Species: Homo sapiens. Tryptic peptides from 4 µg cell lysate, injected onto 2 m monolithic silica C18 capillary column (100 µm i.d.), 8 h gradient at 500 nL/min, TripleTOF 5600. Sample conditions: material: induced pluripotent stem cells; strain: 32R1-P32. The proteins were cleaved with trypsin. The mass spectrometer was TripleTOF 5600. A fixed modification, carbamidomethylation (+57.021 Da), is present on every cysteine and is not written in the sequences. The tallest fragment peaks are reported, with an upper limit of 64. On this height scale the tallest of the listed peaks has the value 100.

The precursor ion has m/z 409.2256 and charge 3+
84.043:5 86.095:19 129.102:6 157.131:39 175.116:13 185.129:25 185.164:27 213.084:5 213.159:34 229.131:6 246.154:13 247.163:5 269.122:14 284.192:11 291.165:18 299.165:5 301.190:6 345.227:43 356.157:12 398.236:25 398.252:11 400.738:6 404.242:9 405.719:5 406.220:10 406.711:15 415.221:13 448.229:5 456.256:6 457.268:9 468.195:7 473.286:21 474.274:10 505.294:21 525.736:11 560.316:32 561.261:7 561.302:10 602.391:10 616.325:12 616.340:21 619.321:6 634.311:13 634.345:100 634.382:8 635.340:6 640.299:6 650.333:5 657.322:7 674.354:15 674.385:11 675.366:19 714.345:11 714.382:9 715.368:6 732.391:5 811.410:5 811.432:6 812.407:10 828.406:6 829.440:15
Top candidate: VLANPGNSQVAR (confidence 99%)
Calculated mass: 1224.6575 Da
Precursor mass error: -2.0 ppm
Marked peaks:
imm(Q-17) 84.043
imm(L/I) 86.095
y(1) 175.116
a(2) 185.164
b(2) 213.159
y(2)-17 229.131
y(2) 246.154
internal-NPG 269.122
b(3) 284.192
y(3) 345.227
internal-PGNS 356.157
b(4) 398.236
y(8)-18^2 405.719
y(4)-17 456.256
y(4) 473.286
y(5) 560.316
y(6)-17 657.322
y(6) 674.354
y(7)-17 714.345
y(8)-17 811.410